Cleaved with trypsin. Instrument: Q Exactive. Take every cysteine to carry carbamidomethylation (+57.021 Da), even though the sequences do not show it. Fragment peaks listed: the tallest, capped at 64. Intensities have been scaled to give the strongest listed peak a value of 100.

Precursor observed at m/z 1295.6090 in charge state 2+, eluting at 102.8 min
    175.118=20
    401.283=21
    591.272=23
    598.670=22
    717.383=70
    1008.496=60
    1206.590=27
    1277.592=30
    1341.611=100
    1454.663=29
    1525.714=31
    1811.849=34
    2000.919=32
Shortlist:
* YGVEAASTANTALAM[Oxidation]DQYSNDLLR (very likely, 90%)
Mods: oxidation on M15
Theoretical neutral mass: 2589.2017 Da
Share of listed intensity explained: 78%
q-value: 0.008
Labelled peaks:
    175.118=20 (y1)
    401.283=21 (y3)
    591.272=23 (b6)
    598.670=22 (?)
    717.383=70 (y6)
    1008.496=60 (y8)
    1206.590=27 (?)
    1277.592=30 (?)
    1341.611=100 (y11)
    1454.663=29 (y12)
    1525.714=31 (y13)
    1811.849=34 (y16)
    2000.919=32 (?)